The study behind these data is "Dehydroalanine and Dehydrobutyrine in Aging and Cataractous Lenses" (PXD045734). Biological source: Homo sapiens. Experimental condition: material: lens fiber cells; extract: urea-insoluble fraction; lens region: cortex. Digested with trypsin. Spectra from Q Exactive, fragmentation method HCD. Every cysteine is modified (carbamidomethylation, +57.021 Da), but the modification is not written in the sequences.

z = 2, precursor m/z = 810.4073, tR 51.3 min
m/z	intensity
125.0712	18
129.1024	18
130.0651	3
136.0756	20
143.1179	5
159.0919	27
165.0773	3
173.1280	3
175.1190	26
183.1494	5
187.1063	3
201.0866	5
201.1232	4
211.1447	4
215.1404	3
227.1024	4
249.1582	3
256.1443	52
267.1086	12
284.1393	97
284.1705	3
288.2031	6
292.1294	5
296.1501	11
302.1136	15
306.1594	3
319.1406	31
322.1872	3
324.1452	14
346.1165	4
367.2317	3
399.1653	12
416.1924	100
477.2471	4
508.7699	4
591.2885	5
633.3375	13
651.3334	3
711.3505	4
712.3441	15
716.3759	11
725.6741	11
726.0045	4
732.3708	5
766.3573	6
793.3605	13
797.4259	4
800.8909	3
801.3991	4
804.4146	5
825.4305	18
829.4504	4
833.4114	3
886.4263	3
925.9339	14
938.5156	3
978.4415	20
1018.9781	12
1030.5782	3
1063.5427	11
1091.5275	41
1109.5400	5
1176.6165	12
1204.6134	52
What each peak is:
* 319.1406 = y2 +WN
* 416.1924 = y3 +P
* 267.1086 = b2 +HE
* 477.2471 = b4 +PI
* 633.3375 = b6 +GV
* 793.3605 = b7 +C
* 978.4415 = b9 +GQ
* 1091.5275 = b10 +I
* 1204.6134 = b11 +I
* 651.3334 = b12++ +P
* 302.1136 = y2-NH3
* 399.1653 = y3-NH3
* 1176.6165 = a11
* 801.3991 = parent-H2O++
* 183.1494 = int(PI-CO)
* 211.1447 = int(PI)
* 227.1024 = int(EP)
* 256.1443 = int(PW-CO)
* 284.1393 = int(PW)
* 346.1165 = int(CGQ)
* 367.2317 = int(PIGV)
* 159.0919 = imm(W)
Suggested sequence: HEPIGVCGQIIPWN 99%
Molecular formula: C73H110N20O20S; Neutral mass: 1618.800 Da; Order not fixed by the main ion series: H1-E2, P3-I4, G5-V6, G8-Q9, W13-N14